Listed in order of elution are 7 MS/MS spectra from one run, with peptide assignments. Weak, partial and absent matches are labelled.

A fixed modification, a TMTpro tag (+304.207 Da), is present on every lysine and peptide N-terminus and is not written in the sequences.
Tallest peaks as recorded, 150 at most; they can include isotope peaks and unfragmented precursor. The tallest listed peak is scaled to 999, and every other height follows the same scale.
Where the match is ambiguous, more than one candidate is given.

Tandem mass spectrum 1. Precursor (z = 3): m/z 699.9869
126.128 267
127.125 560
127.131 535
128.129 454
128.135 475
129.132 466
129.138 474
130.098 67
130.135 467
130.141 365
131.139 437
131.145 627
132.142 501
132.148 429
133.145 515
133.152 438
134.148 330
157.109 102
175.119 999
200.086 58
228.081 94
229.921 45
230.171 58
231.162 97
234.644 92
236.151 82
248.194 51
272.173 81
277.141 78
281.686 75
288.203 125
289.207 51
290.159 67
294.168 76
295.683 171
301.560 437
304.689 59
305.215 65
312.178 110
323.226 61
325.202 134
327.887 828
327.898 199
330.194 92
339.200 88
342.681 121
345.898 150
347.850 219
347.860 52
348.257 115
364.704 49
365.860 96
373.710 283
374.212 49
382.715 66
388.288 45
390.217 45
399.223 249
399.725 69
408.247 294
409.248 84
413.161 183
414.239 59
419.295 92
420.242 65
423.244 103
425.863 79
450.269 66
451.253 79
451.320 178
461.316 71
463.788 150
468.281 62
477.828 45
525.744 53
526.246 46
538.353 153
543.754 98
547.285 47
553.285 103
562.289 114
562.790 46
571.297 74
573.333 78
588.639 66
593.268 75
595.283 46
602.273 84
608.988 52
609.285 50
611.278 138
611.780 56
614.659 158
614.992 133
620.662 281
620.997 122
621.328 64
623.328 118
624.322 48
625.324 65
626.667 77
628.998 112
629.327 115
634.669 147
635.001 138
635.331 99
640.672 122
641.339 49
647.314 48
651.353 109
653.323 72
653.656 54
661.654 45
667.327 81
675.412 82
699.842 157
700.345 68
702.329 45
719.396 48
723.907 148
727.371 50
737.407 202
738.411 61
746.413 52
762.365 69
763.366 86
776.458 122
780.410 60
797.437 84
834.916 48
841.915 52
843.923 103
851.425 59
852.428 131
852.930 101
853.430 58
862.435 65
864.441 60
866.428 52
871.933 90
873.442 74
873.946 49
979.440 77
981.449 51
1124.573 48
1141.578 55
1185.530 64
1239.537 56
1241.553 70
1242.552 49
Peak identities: 175.119 [y1] | 468.281 [y3] | 234.644 [y3^2+] | 342.681 [y5^2+] | 797.437 [y6] | 399.223 [y6^2+] | 461.316 [b1] | 231.162 [b1^2+] | 295.683 [b2^2+] | 339.200 [b3^2+] | 157.109 [y1-H2O] | 450.269 [y3-H2O] | 451.253 [y3-NH3] | 290.159 [y4-H2O^2+] | 780.410 [y6-NH3] | 390.217 [y6-H2O^2+] | 573.333 [b2-NH3] | 330.194 [b3-H2O^2+] | 746.413 [b4-H3PO4] | 373.710 [b4-H3PO4^2+] | 423.244 [b5-H3PO4^2+] | 602.273 [b7-H3PO4^2+] | 702.329 [b9-H3PO4^2+] | 667.327 [parent-H3PO4^3+] | 305.215 [cleaved tag] | 126.128 [tag reporter] | 127.125 [tag reporter] | 127.131 [tag reporter] | 128.129 [tag reporter] | 128.135 [tag reporter] | 129.132 [tag reporter] | 129.138 [tag reporter] | 130.135 [tag reporter] | 130.141 [tag reporter] | 131.139 [tag reporter] | 131.145 [tag reporter] | 132.142 [tag reporter] | 132.148 [tag reporter] | 133.145 [tag reporter] | 133.152 [tag reporter] | 134.148 [tag reporter] | 374.212 [b4-H3PO4^2+ isotope] | 399.725 [y6^2+ isotope]
What it could be:
* RESS[Phospho]VY[Phospho]DISEHRR (about even, 55%)
* RES[Phospho]SVY[Phospho]DISEHRR (about even, 45%)
Taxon: Mus musculus

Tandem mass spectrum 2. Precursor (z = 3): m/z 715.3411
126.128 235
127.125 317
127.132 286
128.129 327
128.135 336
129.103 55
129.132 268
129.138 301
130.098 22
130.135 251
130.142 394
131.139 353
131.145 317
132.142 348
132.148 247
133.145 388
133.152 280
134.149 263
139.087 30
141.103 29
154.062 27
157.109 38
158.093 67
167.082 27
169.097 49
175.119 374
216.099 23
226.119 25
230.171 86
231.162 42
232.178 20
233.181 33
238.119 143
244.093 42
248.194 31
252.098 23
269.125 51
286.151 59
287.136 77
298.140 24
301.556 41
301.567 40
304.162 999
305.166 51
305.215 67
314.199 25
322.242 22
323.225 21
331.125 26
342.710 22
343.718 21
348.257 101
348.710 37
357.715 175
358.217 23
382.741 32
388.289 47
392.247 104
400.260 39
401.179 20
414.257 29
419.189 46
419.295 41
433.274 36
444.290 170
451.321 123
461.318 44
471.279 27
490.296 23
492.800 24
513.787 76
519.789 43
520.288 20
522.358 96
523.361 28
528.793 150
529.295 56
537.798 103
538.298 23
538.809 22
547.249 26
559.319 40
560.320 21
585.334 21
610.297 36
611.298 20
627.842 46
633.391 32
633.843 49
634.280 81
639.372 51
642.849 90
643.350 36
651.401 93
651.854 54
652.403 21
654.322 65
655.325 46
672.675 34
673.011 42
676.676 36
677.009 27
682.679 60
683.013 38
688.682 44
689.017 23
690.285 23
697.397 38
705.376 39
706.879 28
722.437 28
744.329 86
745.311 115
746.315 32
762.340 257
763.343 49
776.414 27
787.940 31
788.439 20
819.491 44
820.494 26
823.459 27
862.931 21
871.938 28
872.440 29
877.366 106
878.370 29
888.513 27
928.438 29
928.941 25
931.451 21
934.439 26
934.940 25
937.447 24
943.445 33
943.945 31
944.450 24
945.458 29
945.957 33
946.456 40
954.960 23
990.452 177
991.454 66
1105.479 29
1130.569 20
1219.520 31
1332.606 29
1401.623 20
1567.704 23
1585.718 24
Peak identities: 175.119 [y1] | 304.162 [y2] | 419.189 [y3] | 547.249 [y4] | 634.280 [y5] | 762.340 [y6] | 877.366 [y7] | 990.452 [y8] | 1105.479 [y9] | 1219.520 [y10] | 1332.606 [y11] | 461.318 [b1] | 231.162 [b1^2+] | 157.109 [y1-H2O] | 158.093 [y1-NH3] | 286.151 [y2-H2O] | 287.136 [y2-NH3] | 401.179 [y3-H2O] | 744.329 [y6-H2O] | 745.311 [y6-NH3] | 1401.623 [y12-H2O] | 1585.718 [y14-H3PO4] | 314.199 [b3-H3PO4^2+] | 357.715 [b4-H3PO4^2+] | 414.257 [b5-H3PO4^2+] | 471.279 [b6-H3PO4^2+] | 528.793 [b7-H3PO4^2+] | 585.334 [b8-H3PO4^2+] | 642.849 [b9-H3PO4^2+] | 706.879 [b10-H3PO4^2+] | 871.938 [b13-H3PO4^2+] | 682.679 [parent-H3PO4^3+] | 216.099 [QS internal] | 244.093 [DQ internal] | 331.125 [DQS internal] | 305.215 [cleaved tag] | 126.128 [tag reporter] | 127.125 [tag reporter] | 127.132 [tag reporter] | 128.129 [tag reporter] | 128.135 [tag reporter] | 129.132 [tag reporter] | 129.138 [tag reporter] | 130.135 [tag reporter] | 130.142 [tag reporter] | 131.139 [tag reporter] | 131.145 [tag reporter] | 132.142 [tag reporter] | 132.148 [tag reporter] | 133.145 [tag reporter] | 133.152 [tag reporter] | 134.149 [tag reporter] | 305.166 [y2 isotope] | 358.217 [b4-H3PO4^2+ isotope] | 529.295 [b7-H3PO4^2+ isotope] | 643.350 [b9-H3PO4^2+ isotope] | 683.013 [parent-H3PO4^3+ isotope] | 746.315 [y6-NH3 isotope] | 763.343 [y6 isotope] | 872.440 [b13-H3PO4^2+ isotope] | 878.370 [y7 isotope] | 991.454 [y8 isotope]
What it could be:
* RPS[Phospho]SLNDLDQSQDER (more likely than not, 80%)
* RPSS[Phospho]LNDLDQSQDER (less likely, 20%)
Taxon: Mus musculus

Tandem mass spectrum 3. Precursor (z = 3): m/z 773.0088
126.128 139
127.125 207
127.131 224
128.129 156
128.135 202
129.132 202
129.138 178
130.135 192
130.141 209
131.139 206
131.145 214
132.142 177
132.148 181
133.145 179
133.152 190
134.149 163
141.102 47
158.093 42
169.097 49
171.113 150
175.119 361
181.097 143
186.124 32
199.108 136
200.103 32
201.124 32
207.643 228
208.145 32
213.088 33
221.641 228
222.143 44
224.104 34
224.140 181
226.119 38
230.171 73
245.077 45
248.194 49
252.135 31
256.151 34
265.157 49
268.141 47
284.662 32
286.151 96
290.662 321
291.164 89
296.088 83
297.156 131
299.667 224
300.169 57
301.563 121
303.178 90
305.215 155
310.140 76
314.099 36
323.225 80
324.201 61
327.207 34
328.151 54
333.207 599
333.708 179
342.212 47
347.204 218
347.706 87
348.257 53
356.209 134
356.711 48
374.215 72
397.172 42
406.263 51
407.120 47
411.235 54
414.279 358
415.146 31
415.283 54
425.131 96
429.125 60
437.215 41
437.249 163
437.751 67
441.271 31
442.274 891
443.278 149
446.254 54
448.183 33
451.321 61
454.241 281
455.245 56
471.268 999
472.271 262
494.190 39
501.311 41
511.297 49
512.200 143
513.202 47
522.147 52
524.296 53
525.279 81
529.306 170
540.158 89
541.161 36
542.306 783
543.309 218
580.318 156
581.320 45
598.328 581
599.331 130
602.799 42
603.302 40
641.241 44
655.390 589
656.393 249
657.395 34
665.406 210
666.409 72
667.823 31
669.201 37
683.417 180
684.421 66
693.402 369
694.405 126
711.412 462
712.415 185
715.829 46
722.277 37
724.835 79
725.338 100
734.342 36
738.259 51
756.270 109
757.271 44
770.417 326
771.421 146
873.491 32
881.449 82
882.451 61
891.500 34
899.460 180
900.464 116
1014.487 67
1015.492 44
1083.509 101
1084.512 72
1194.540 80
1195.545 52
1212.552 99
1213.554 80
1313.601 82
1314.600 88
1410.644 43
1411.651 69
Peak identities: 175.119 [y1] | 303.178 [y2] | 374.215 [y3] | 471.268 [y4] | 542.306 [y5] | 655.390 [y6] | 770.417 [y7] | 899.460 [y8] | 1014.487 [y9] | 442.274 [b1] | 221.641 [b1^2+] | 529.306 [b2] | 265.157 [b2^2+] | 158.093 [y1-NH3] | 286.151 [y2-NH3] | 454.241 [y4-NH3] | 525.279 [y5-NH3] | 881.449 [y8-H2O] | 1083.509 [y10-H3PO4] | 1212.552 [y11-H3PO4] | 1313.601 [y12-H3PO4] | 1410.644 [y13-H3PO4] | 511.297 [b2-H2O] | 256.151 [b2-H2O^2+] | 598.328 [b3-H3PO4] | 299.667 [b3-H3PO4^2+] | 711.412 [b4-H3PO4] | 356.209 [b4-H3PO4^2+] | 414.279 [a1] | 501.311 [a2] | 141.102 [AP-CO internal] | 169.097 [AP internal] | 171.113 [PT-CO internal] | 181.097 [PT-H2O internal] | 199.108 [PT internal] | 200.103 [AQ internal] | 245.077 [DE internal] | 297.156 [PAQ internal] | 310.140 [PTE-H2O internal] | 328.151 [PTE internal] | 305.215 [cleaved tag] | 126.128 [tag reporter] | 127.125 [tag reporter] | 127.131 [tag reporter] | 128.129 [tag reporter] | 128.135 [tag reporter] | 129.132 [tag reporter] | 129.138 [tag reporter] | 130.135 [tag reporter] | 130.141 [tag reporter] | 131.139 [tag reporter] | 131.145 [tag reporter] | 132.142 [tag reporter] | 132.148 [tag reporter] | 133.145 [tag reporter] | 133.152 [tag reporter] | 134.149 [tag reporter] | 222.143 [b1^2+ isotope] | 300.169 [b3-H3PO4^2+ isotope] | 356.711 [b4-H3PO4^2+ isotope] | 415.283 [a1 isotope] | 443.278 [b1 isotope] | 455.245 [y4-NH3 isotope] | 472.271 [y4 isotope] | 543.309 [y5 isotope] | 599.331 [b3-H3PO4 isotope] | 656.393 [y6 isotope] | 657.395 [y6 2nd isotope] | 712.415 [b4-H3PO4 isotope] | 771.421 [y7 isotope] | 882.451 [y8-H2O isotope] | 900.464 [y8 isotope] | 1015.492 [y9 isotope] | 1084.512 [y10-H3PO4 isotope] | 1213.554 [y11-H3PO4 isotope] | 1314.600 [y12-H3PO4 isotope] | 1411.651 [y13-H3PO4 isotope]
What it could be:
* HSS[Phospho]LPTES[Phospho]DEDIAPAQR (highly likely, 95%)
* HSS[Phospho]LPT[Phospho]ESDEDIAPAQR (less likely, 5%)
Taxon: Mus musculus
Order not shown by the fragments: S3-S8

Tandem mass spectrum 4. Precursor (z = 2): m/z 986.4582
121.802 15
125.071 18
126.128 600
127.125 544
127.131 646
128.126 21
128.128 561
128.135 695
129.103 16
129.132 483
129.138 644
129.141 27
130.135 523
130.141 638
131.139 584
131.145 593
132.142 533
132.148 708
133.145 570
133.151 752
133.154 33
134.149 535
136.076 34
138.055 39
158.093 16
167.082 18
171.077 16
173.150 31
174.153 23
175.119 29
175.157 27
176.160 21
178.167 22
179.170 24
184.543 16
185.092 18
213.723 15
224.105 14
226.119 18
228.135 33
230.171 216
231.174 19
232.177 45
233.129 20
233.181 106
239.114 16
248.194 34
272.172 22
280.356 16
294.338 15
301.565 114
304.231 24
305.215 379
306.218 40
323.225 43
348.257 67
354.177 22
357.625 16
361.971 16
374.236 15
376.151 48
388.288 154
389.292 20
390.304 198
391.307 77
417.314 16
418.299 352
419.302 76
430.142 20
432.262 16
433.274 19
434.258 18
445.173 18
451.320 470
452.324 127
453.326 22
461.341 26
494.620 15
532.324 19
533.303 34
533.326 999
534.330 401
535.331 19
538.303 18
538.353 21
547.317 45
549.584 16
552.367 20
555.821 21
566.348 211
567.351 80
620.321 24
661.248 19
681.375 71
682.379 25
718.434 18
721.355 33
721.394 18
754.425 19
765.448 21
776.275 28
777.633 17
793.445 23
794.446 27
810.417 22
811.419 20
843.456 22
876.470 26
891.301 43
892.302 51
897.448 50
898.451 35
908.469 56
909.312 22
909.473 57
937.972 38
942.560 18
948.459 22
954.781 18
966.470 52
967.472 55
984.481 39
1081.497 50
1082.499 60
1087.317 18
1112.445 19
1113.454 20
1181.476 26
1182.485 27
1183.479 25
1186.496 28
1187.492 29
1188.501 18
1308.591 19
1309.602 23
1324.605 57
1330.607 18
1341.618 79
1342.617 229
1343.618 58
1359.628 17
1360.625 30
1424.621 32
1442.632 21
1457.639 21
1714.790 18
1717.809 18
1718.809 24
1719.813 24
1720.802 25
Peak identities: 451.320 [y1] | 566.348 [y2] | 681.375 [y3] | 810.417 [y4] | 897.448 [y5] | 418.299 [b1] | 533.326 [b2] | 793.445 [b4] | 908.469 [b5] | 966.470 [y6-H3PO4] | 1081.497 [y7-H3PO4] | 1341.618 [y9-H3PO4] | 1308.591 [b9-H3PO4] | 390.304 [a1] | 765.448 [a4] | 376.151 [DPY internal] | 136.076 [imm Y] | 305.215 [cleaved tag] | 126.128 [tag reporter] | 127.125 [tag reporter] | 127.131 [tag reporter] | 128.126 [tag reporter] | 128.128 [tag reporter] | 128.135 [tag reporter] | 129.132 [tag reporter] | 129.138 [tag reporter] | 129.141 [tag reporter] | 130.135 [tag reporter] | 130.141 [tag reporter] | 131.139 [tag reporter] | 131.145 [tag reporter] | 132.142 [tag reporter] | 132.148 [tag reporter] | 133.145 [tag reporter] | 133.151 [tag reporter] | 133.154 [tag reporter] | 134.149 [tag reporter] | 306.218 [cleaved tag isotope] | 391.307 [a1 isotope] | 419.302 [b1 isotope] | 452.324 [y1 isotope] | 453.326 [y1 2nd isotope] | 534.330 [b2 isotope] | 535.331 [b2 2nd isotope] | 567.351 [y2 isotope] | 682.379 [y3 isotope] | 811.419 [y4 isotope] | 898.451 [y5 isotope] | 909.473 [b5 isotope] | 967.472 [y6-H3PO4 isotope] | 1082.499 [y7-H3PO4 isotope] | 1309.602 [b9-H3PO4 isotope]
What it could be:
* LDPYDS[Phospho]SEDDK (almost certain, 98%)
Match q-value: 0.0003
Taxon: Mus musculus
Order not shown by the fragments: P3-Y4

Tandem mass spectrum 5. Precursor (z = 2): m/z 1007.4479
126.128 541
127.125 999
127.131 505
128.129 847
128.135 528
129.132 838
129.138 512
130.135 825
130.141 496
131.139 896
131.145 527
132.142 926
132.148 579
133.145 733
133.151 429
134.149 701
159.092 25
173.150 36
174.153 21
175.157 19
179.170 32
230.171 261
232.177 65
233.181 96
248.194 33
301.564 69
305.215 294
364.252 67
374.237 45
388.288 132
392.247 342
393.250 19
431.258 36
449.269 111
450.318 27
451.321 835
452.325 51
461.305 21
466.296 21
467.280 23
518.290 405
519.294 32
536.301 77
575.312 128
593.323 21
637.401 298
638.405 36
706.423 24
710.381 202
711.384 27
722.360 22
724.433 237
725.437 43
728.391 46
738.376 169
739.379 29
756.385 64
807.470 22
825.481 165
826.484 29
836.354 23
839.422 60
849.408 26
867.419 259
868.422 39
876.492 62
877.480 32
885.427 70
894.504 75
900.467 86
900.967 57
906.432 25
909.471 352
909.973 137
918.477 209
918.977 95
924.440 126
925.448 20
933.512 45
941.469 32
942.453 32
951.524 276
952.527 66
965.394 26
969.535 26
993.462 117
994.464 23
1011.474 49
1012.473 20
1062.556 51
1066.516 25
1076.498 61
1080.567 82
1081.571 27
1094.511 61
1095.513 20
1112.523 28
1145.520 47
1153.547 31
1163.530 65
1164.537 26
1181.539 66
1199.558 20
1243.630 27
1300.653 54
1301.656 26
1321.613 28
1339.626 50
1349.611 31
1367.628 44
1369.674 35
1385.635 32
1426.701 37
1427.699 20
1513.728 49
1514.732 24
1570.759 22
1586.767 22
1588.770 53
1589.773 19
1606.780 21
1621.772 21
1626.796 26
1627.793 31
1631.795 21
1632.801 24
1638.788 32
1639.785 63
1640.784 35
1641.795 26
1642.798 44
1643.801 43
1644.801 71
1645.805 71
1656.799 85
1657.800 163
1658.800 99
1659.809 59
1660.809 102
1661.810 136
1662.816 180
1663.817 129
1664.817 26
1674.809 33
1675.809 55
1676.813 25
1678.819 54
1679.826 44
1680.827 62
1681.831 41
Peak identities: 451.321 [y1] | 637.401 [y2] | 724.433 [y3] | 825.481 [y4] | 392.247 [b1] | 449.269 [b2] | 836.354 [b5] | 965.394 [b6] | 706.423 [y3-H2O] | 807.470 [y4-H2O] | 894.504 [y5-H3PO4] | 951.524 [y6-H3PO4] | 1080.567 [y7-H3PO4] | 1243.630 [y8-H3PO4] | 1300.653 [y9-H3PO4] | 431.258 [b2-H2O] | 518.290 [b3-H3PO4] | 575.312 [b4-H3PO4] | 738.376 [b5-H3PO4] | 867.419 [b6-H3PO4] | 924.440 [b7-H3PO4] | 364.252 [a1] | 159.092 [imm W] | 305.215 [cleaved tag] | 126.128 [tag reporter] | 127.125 [tag reporter] | 127.131 [tag reporter] | 128.129 [tag reporter] | 128.135 [tag reporter] | 129.132 [tag reporter] | 129.138 [tag reporter] | 130.135 [tag reporter] | 130.141 [tag reporter] | 131.139 [tag reporter] | 131.145 [tag reporter] | 132.142 [tag reporter] | 132.148 [tag reporter] | 133.145 [tag reporter] | 133.151 [tag reporter] | 134.149 [tag reporter] | 393.250 [b1 isotope] | 452.325 [y1 isotope] | 519.294 [b3-H3PO4 isotope] | 638.405 [y2 isotope] | 725.437 [y3 isotope] | 739.379 [b5-H3PO4 isotope] | 826.484 [y4 isotope] | 868.422 [b6-H3PO4 isotope] | 925.448 [b7-H3PO4 isotope] | 952.527 [y6-H3PO4 isotope] | 1081.571 [y7-H3PO4 isotope] | 1301.656 [y9-H3PO4 isotope]
What it could be:
* SGS[Phospho]GYEGS[Phospho]TSWK (more likely than not, 65%)
* SGS[Phospho]GYEGST[Phospho]SWK (less likely, 25%)
* SGS[Phospho]GYEGSTS[Phospho]WK (less likely, 5%)
Taxon: Mus musculus

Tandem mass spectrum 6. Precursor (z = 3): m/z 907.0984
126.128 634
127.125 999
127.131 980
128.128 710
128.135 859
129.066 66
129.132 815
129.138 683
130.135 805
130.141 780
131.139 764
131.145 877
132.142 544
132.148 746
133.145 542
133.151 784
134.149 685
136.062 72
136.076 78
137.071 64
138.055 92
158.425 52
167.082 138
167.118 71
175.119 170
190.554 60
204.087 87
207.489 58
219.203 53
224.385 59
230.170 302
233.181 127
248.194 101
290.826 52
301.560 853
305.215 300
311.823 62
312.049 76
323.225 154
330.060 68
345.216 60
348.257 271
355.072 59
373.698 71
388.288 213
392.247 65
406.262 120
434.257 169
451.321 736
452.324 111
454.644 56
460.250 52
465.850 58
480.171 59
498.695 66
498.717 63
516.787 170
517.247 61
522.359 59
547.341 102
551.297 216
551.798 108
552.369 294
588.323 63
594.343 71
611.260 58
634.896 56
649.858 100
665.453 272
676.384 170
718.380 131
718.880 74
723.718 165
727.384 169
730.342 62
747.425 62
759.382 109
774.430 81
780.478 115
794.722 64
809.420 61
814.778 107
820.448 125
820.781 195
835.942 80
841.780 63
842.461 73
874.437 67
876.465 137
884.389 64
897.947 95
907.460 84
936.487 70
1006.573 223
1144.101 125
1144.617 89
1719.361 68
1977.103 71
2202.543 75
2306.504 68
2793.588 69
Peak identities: 451.321 [y1] | 552.369 [y2] | 665.453 [y3] | 780.478 [y4] | 1006.573 [y6] | 434.257 [b1] | 547.341 [b2] | 676.384 [b3] | 747.425 [b4] | 876.465 [b5] | 516.787 [b6^2+] | 730.342 [b9^2+] | 551.297 [b7-H3PO4^2+] | 406.262 [a1] | 874.437 [parent-H3PO4^3+] | 305.215 [cleaved tag] | 126.128 [tag reporter] | 127.125 [tag reporter] | 127.131 [tag reporter] | 128.128 [tag reporter] | 128.135 [tag reporter] | 129.132 [tag reporter] | 129.138 [tag reporter] | 130.135 [tag reporter] | 130.141 [tag reporter] | 131.139 [tag reporter] | 131.145 [tag reporter] | 132.142 [tag reporter] | 132.148 [tag reporter] | 133.145 [tag reporter] | 133.151 [tag reporter] | 134.149 [tag reporter] | 452.324 [y1 isotope] | 551.798 [b7-H3PO4^2+ isotope]
What it could be:
* ELEAERS[Phospho]LM[Oxidation]SS[Phospho]PEDLTK (more likely than not, 75%)
* ELEAERS[Phospho]LM[Oxidation]S[Phospho]SPEDLTK (less likely, 20%)
Taxon: Mus musculus

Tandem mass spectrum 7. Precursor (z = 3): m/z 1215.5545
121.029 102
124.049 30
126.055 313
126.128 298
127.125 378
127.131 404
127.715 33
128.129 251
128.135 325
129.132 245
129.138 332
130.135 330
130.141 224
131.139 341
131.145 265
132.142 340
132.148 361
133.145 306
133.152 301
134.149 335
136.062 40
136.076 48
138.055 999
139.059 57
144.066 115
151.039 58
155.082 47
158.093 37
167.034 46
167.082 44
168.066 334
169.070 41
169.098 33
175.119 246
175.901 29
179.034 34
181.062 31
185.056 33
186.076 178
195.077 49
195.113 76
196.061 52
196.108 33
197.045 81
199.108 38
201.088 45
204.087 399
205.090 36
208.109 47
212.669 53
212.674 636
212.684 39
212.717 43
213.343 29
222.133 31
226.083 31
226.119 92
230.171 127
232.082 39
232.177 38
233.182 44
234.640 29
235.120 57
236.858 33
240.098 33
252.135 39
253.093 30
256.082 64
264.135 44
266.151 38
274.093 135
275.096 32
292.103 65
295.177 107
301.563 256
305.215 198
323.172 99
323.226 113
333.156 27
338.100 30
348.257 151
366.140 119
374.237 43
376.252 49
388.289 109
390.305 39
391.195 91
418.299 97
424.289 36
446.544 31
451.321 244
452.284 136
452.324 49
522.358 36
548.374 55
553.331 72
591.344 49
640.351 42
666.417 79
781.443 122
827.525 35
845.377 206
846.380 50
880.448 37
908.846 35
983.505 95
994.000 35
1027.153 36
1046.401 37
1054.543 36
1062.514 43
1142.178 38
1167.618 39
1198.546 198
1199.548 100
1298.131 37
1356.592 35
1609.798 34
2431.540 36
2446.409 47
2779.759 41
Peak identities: 175.119 [y1] | 391.195 [y3] | 845.377 [y9] | 1198.546 [y12] | 880.448 [y14^2+] | 452.284 [b1] | 553.331 [b2] | 666.417 [b3] | 781.443 [b4] | 983.505 [b6] | 1054.543 [b7] | 1167.618 [b8] | 158.093 [y1-NH3] | 424.289 [a1] | 305.215 [cleaved tag] | 126.128 [tag reporter] | 127.125 [tag reporter] | 127.131 [tag reporter] | 128.129 [tag reporter] | 128.135 [tag reporter] | 129.132 [tag reporter] | 129.138 [tag reporter] | 130.135 [tag reporter] | 130.141 [tag reporter] | 131.139 [tag reporter] | 131.145 [tag reporter] | 132.142 [tag reporter] | 132.148 [tag reporter] | 133.145 [tag reporter] | 133.152 [tag reporter] | 134.149 [tag reporter] | 846.380 [y9 isotope] | 1199.548 [y12 isotope]
What it could be:
* FTIDSDAIS[Phospho]ASS[Phospho]PEKEPQQPAGGGDTDR (about even, 45%)
* FTIDSDAISAS[Phospho]S[Phospho]PEKEPQQPAGGGDTDR (less likely, 25%)
* FTIDSDAIS[Phospho]AS[Phospho]SPEKEPQQPAGGGDTDR (less likely, 20%)
Taxon: Mus musculus

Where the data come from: Species of origin: Mus musculus. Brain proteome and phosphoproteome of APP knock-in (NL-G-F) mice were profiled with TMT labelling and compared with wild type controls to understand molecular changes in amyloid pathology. Brains lysed, digested, labeled with 16 TMT tags and pooled; basic pH RP fractionation, 95% phosphopeptide enrichment and 5% whole proteome; nano-LC 2.5 h (proteome) or 4 h (phospho) gradient on Q Exactive HF. Recorded for this sample: material: brain. Digestion protease: trypsin. Spectra from Q Exactive HF, fragmentation method HCD.